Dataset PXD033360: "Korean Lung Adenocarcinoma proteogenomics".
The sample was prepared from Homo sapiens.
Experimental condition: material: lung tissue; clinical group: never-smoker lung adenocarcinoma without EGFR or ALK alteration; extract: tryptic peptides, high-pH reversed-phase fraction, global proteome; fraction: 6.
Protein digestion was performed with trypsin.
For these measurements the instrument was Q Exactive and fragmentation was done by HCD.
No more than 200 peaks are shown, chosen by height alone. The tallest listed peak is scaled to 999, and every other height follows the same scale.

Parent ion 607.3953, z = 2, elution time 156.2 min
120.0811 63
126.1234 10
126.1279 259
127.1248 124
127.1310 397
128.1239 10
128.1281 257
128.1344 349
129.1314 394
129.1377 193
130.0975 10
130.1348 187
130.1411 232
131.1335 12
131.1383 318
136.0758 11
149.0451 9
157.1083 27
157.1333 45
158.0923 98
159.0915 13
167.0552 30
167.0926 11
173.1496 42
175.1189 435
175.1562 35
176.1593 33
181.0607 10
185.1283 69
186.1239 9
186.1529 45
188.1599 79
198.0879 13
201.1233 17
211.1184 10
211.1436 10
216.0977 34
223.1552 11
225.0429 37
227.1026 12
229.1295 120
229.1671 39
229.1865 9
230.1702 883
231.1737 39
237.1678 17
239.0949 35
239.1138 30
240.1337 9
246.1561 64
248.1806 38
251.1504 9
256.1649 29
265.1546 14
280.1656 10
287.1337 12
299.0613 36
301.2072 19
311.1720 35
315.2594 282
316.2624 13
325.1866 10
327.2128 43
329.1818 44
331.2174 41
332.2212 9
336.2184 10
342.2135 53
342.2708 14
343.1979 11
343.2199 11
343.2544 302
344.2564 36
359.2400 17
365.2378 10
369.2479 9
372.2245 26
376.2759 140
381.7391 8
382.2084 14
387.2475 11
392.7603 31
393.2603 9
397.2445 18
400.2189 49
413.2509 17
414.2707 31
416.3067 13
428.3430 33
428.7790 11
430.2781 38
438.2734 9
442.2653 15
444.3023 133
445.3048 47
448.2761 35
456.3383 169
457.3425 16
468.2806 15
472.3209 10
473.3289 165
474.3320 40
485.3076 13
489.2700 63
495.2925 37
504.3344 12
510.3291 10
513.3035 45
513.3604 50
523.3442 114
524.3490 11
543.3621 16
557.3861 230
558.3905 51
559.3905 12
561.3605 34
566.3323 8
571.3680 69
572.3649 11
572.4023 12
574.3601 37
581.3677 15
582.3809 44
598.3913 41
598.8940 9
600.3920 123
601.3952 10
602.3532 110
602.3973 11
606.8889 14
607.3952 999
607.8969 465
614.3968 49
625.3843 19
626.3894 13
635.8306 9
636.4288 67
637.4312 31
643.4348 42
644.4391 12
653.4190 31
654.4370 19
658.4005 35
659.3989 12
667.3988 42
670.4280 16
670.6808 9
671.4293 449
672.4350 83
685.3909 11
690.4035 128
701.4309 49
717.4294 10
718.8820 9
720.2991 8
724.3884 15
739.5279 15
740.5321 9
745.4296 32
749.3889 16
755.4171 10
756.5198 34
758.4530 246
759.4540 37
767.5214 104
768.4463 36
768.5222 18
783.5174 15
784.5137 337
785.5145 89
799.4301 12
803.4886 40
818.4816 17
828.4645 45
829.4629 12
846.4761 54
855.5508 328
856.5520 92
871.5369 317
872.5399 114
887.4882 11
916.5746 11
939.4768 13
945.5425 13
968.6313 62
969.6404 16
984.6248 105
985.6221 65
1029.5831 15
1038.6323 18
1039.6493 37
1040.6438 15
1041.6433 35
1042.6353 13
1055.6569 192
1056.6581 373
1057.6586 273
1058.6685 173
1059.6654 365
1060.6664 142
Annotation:
  175.1189 y1
  246.1561 y2
  359.2400 y3
  430.2781 y4
  543.3621 y5
  614.3968 y6
  701.4309 y7
  758.4530 y8
  871.5369 y9
  343.2544 b1
  456.3383 b2
  513.3604 b3
  600.3920 b4
  671.4293 b5
  784.5137 b6
  855.5508 b7
  968.6313 b8
  157.1083 y1-H2O
  158.0923 y1-NH3
  229.1295 y2-NH3
  342.2135 y3-NH3
  413.2509 y4-NH3
  582.3809 b4-H2O
  653.4190 b5-H2O
  315.2594 a1
  428.3430 a2
  643.4348 a5
  756.5198 a6
  598.3913 prec-H2O++
  607.3952 prec++
  157.1333 internal AL-CO
  185.1283 internal AL
  198.0879 internal GSA-H2O
  216.0977 internal GSA
  256.1649 internal ALA
  329.1818 internal LGSA
  343.1979 internal SALA
  369.2479 internal ALAL
  230.1702 whole tag
  126.1234 reporter
  126.1279 reporter
  127.1248 reporter
  127.1310 reporter
  128.1239 reporter
  128.1281 reporter
  128.1344 reporter
  129.1314 reporter
  129.1377 reporter
  130.1348 reporter
  130.1411 reporter
  131.1335 reporter
  131.1383 reporter
  231.1737 whole tag 13C
  316.2624 a1 13C
  343.2199 y3-NH3 13C
  344.2564 b1 13C
  457.3425 b2 13C
  598.8940 prec-H2O++ 13C
  601.3952 b4 13C
  607.8969 prec++ 13C
  644.4391 a5 13C
  672.4350 b5 13C
  759.4540 y8 13C
  785.5145 b6 13C
  856.5520 b7 13C
  872.5399 y9 13C
  969.6404 b8 13C
Assignment: [+229.1629]-LLGSALALAR
Estimated probability: 0.99
Mods: a TMT 6/10/11-plex tag on the N-terminus; Calculated mass: 1212.7757 Da; Matched intensity: 64%; From protein: NADPH oxidase 2 (CYBB, P04839); Residues: 45-54; Species: Homo sapiens; Stretches of unproven order: none
Probable second peptide in the scan: [+229.1629]-LLDSSTVTHLFK[+229.1629] (3+, m/z 607.03): y1 376.2759, y2 523.3442, b3 571.3680, y3 636.4288, b4 658.4005, b5 745.4296, b6 846.4761, b7 945.5425